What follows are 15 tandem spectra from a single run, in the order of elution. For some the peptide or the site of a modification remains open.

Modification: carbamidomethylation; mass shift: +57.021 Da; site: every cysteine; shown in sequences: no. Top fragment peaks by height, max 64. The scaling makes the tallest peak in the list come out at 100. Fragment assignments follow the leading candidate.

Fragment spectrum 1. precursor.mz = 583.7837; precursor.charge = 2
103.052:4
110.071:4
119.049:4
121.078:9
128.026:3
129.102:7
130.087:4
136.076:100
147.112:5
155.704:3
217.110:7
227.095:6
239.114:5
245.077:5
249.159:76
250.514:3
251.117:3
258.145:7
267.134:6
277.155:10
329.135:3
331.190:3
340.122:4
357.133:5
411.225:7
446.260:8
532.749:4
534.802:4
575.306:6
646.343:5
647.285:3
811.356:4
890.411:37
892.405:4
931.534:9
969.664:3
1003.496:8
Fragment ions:
136.076: immonium Y
249.159: a2
890.411: y8
277.155: b2
446.260: y4
1003.496: y9
129.102: y1-H2O
258.145: y2-H2O
575.306: y5
147.112: y1
646.343: y6
245.077: DE internal
130.087: y1-NH3
Possible peptides:
- YIDEAEGLEK (firm, 99%)
PTMs: none
Precursor error: +2.2 ppm
Bonds covered: 6 of 9
Measured neutral mass: 1165.553 Da

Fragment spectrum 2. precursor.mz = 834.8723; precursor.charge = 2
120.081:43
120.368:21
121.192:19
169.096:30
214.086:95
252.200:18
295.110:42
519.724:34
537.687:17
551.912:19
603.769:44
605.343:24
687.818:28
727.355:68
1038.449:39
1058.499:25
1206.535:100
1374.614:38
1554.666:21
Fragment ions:
1206.535: y12
603.769: y12^2
120.081: immonium F
295.110: b2
1038.449: y10
1374.614: y14
519.724: y10^2
169.096: PA internal
687.818: y14^2
Possible peptides:
- FM(+15.99)PAPAPTGGDGYSER (tentative, 60%)
Measured neutral mass: 1667.730 Da

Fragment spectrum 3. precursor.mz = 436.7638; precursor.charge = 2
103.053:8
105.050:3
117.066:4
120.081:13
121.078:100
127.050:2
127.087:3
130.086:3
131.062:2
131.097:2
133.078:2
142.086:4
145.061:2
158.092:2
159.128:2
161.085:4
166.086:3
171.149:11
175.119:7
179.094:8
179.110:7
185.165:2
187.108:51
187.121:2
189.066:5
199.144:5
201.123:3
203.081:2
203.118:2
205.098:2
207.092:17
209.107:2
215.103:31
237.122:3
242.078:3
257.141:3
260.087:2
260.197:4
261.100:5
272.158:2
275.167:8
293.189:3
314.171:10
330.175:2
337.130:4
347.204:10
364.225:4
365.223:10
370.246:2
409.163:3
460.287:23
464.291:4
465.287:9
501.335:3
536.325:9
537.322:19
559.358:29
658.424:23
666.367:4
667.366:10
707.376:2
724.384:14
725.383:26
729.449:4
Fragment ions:
187.108: a2
215.103: b2
559.358: y5
460.287: y4
658.424: y6
347.204: y3
314.171: b3
175.119: y1
370.246: y7-H2O^2
158.092: y1-NH3
330.175: y3-NH3
Possible peptides:
- DVVVIATR (firm, 98%)
PTMs: none
Precursor error: +0.4 ppm
Bonds covered: 5 of 7
Species: Physcomitrium patens
Measured neutral mass: 871.513 Da

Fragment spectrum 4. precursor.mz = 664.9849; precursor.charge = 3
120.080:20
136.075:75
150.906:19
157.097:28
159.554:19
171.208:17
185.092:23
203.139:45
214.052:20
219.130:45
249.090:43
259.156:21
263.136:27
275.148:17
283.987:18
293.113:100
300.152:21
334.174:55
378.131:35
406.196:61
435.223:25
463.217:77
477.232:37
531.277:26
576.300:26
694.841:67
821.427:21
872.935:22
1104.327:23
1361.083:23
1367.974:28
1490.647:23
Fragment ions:
694.841: y11^2
249.090: b2
378.131: b3
185.092: b2-CH4SO
872.935: y14^2
821.427: y6
Possible peptides:
- TM(+15.99)EINPDNQIM(+15.99)EELRK (good, 90%)
PTMs: oxidation on M2 and oxidation on M11
Precursor error: +1.8 ppm
Bonds covered: 4 of 15
Measured neutral mass: 1991.933 Da

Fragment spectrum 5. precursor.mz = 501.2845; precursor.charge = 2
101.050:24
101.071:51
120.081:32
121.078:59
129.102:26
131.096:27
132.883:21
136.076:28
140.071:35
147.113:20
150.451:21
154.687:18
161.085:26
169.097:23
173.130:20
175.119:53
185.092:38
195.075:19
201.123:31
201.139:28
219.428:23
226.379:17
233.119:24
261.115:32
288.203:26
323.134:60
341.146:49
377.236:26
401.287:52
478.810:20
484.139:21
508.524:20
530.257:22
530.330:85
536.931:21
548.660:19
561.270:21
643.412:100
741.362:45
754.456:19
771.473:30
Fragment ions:
643.412: y5
530.330: y4
175.119: y1
401.287: y3
101.071: immonium Q
341.146: b3-H2O
771.473: y6
288.203: y2
377.236: y6-H2O^2
Possible peptides:
- ETQLELLR (firm, 99%)
PTMs: none
Precursor error: -0.9 ppm
Bonds covered: 6 of 7
Species: Physcomitrium patens
Measured neutral mass: 1000.554 Da

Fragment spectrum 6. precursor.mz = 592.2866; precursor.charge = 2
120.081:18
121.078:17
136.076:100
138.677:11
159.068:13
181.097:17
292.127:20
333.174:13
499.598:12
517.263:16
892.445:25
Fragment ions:
136.076: immonium Y
892.445: y8
292.127: b2
120.081: immonium F
517.263: y5
333.174: y3
Possible peptides:
- YQFDLPSDAK (good, 90%)
PTMs: none
Precursor error: +2.5 ppm
Bonds covered: 3 of 9
Species: Physcomitrium patens
Measured neutral mass: 1182.559 Da

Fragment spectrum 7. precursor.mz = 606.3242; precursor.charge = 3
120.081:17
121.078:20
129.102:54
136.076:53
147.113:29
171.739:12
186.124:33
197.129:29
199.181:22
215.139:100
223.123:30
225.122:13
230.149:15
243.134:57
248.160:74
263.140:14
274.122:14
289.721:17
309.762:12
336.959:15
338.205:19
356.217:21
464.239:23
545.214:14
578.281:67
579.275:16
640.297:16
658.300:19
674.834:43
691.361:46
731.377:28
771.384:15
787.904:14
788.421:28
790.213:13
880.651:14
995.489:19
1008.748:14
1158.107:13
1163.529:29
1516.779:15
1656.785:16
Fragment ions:
215.139: a2
248.160: y2
578.281: y5
243.134: b2
129.102: y1-H2O
691.361: y6
674.834: y12^2
186.124: GK internal
147.113: y1
1163.529: y10
731.377: y13^2
464.239: y4
356.217: b3
338.205: b3-H2O
230.149: y2-H2O
225.122: b2-H2O
Possible peptides:
- ELLIGKDDELLNTDTK (firm, 99%)
PTMs: none
Precursor error: +2.3 ppm
Bonds covered: 9 of 15
Species: Physcomitrium patens
Measured neutral mass: 1815.951 Da

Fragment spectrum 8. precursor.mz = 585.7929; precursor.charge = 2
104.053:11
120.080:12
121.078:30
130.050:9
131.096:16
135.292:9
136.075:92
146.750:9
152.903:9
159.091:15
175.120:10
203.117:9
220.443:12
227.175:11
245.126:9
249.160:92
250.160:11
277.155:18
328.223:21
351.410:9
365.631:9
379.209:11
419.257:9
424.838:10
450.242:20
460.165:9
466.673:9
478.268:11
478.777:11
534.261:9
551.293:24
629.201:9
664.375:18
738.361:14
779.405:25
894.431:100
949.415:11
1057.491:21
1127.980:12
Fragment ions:
894.431: y8
249.160: a2
136.075: immonium Y
779.405: y7
551.293: y5
1057.491: y9
450.242: y4
277.155: b2
664.375: y6
120.080: immonium F
379.209: y3
175.120: y1
534.261: y5-NH3
Possible peptides:
- LYDDLTAGFR (firm, 99%)
PTMs: none
Precursor error: -0.4 ppm
Bonds covered: 8 of 9
Measured neutral mass: 1169.571 Da

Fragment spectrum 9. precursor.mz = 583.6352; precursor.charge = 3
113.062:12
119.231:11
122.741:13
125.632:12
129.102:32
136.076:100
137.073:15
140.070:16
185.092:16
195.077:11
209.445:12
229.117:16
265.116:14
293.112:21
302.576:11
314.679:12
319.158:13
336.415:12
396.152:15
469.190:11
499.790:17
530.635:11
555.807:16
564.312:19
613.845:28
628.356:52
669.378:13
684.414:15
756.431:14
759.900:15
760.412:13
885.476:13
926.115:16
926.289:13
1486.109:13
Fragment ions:
136.076: immonium Y
628.356: y5
613.845: y10^2
293.112: YE internal
564.312: y9^2
499.790: y8^2
229.117: EV internal
759.900: y12^2
265.116: TY internal
314.679: y5^2
Possible peptides:
- ETYEVELEKPWGLR (good, 90%)
PTMs: none
Precursor error: +3.2 ppm
Bonds covered: 5 of 13
Measured neutral mass: 1747.884 Da

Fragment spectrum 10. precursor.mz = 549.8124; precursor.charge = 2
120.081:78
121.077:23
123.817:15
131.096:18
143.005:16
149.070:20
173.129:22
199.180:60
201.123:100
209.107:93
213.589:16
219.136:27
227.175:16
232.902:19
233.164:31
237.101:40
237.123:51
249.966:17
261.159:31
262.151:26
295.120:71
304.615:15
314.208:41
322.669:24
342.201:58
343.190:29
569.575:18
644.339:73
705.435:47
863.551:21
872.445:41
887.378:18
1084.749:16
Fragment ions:
644.339: y6
199.180: a2
342.201: b3
314.208: a3
872.445: y8
262.151: y2
322.669: y6^2
227.175: b2
Possible peptides:
- LIDLPGIDSR (fair, 65%)
- LIDLPGLDSR (speculative, 25%)
The sequence fits with Ile and with Leu.
Measured neutral mass: 1097.610 Da

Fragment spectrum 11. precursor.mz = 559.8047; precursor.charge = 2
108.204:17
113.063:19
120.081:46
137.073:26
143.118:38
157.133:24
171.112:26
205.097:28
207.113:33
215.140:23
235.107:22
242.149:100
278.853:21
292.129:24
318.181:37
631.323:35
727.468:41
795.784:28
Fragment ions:
242.149: b3
120.081: immonium F
143.118: a2
318.181: AVF internal
631.323: y5
171.112: b2
Possible peptides:
- AVAVFPDFPR (good, 90%)
PTMs: none
Precursor error: +2.5 ppm
Bonds covered: 3 of 9
Species: Physcomitrium patens
Measured neutral mass: 1117.595 Da

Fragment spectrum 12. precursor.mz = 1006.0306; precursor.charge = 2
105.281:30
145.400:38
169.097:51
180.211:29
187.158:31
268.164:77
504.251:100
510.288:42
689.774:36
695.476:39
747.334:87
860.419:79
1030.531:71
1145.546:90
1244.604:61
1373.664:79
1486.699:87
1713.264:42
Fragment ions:
504.251: y5
1145.546: y12
747.334: y8
860.419: y9
1373.664: y14
268.164: PAV internal
1030.531: y11
1244.604: y13
169.097: PA internal
510.288: PAVLE internal
Possible peptides:
- VGTPAVLEVDAVIGADGANSR (good, 90%)
PTMs: none
Precursor error: +4.2 ppm
Bonds covered: 7 of 20
Species: Physcomitrium patens
Measured neutral mass: 2010.047 Da

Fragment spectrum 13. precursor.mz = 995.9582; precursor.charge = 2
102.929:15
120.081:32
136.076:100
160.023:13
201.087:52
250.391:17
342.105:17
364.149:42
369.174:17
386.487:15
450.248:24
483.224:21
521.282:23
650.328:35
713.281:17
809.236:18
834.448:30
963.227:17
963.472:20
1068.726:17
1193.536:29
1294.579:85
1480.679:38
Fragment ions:
136.076: immonium Y
1294.579: y11
201.087: b2
364.149: b3
1480.679: y13
650.328: y5
120.081: immonium F
834.448: y7
1193.536: y10
450.248: y3
521.282: y4
963.472: y8
Possible peptides:
- AEYFSVTDDEALEAFQR (firm, 99%)
PTMs: none
Precursor error: +3.1 ppm
Bonds covered: 10 of 16
Measured neutral mass: 1989.902 Da

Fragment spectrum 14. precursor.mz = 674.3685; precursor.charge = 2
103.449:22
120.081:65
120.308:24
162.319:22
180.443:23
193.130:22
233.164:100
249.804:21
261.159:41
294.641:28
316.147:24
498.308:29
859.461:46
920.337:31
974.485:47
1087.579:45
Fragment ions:
233.164: a2
120.081: immonium F
974.485: y8
859.461: y7
1087.579: y9
261.159: b2
Possible peptides:
- LFIDSLLEQNR (good, 90%)
PTMs: none
Precursor error: +2.2 ppm
Bonds covered: 3 of 10
Measured neutral mass: 1346.722 Da

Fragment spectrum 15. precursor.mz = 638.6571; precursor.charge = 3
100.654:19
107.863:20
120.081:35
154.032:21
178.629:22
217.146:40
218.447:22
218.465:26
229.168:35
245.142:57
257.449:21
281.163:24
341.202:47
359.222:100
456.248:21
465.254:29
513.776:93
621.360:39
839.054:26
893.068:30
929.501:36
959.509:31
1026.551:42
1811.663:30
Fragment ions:
513.776: y10^2
1026.551: y10
929.501: y9
120.081: immonium F
465.254: y9^2
456.248: y9-H2O^2
Possible peptides:
- FETFSYLPPLSDDAIAK (tentative, 60%)
Measured neutral mass: 1912.949 Da

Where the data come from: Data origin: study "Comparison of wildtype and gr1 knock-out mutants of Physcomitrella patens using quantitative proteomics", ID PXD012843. The origin of the sample is Physcomitrium patens. 15N metabolic labelling of protonema, mill homogenisation, SDS extraction, FASP tryptic digestion; nanoLC C18 50 cm gradient on Q Exactive Plus, positive mode, top-12 HCD data-dependent acquisition. The sample: material: protonema; treatment: high light; time: 1 h; mixed genotypes: wild type background (plastid roGFP2 sensor line) and gr1 knockout. Digestion: trypsin. The data were collected using HCD fragmentation.